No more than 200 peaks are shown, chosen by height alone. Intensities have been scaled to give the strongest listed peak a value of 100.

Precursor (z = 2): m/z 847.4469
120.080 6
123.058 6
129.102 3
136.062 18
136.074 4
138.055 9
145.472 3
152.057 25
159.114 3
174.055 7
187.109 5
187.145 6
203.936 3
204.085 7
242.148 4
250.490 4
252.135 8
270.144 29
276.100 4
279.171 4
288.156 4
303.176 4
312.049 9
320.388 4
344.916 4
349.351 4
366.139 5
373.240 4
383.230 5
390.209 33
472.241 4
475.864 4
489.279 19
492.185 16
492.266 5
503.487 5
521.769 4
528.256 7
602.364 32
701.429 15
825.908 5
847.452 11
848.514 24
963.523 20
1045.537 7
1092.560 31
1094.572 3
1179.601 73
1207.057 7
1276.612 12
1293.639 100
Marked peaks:
303.18 → y2 +RQ
390.21 → y3 +S
489.28 → y4 +V
602.36 → y5 +L
701.43 → y6 +V
963.52 → y8 +DF
1092.56 → y9 +E
1179.60 → y10 +S
1293.64 → y11 +N
187.11 → b2 +VS
288.16 → b3 +T
1276.61 → y11-NH3
270.14 → b3-H2O
383.23 → b4-H2O
159.11 → a2
120.08 → imm. F
Sequence: VSTLNSEDFVLVSRQ
P(correct): 99%
PTMs: none; Chemical formula: C73H120N20O26; Calculated monoisotopic mass: 1692.8683 Da; Share of listed intensity explained: 61%; Bonds covered: 11 of 14; Protein's organism: Homo sapiens; Precursor neutral mass: 1692.879 Da

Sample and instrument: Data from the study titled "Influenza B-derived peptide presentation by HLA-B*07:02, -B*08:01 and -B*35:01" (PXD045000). Sample: Homo sapiens. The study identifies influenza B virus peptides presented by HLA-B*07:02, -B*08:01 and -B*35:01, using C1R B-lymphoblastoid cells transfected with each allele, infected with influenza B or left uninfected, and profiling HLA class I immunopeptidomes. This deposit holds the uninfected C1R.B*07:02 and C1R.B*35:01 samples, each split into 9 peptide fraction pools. The sample: strain: C1R.B*35:01; material: B-lymphoblastoid cells; genotype: transfected with HLA-B*35:01; treatment: uninfected; extract: HLA class I peptides immunopurified with W6/32 antibody; fraction: pool 2. Note that the peptides were measured with no protease digestion. The experiment used Q Exactive as its mass spectrometer.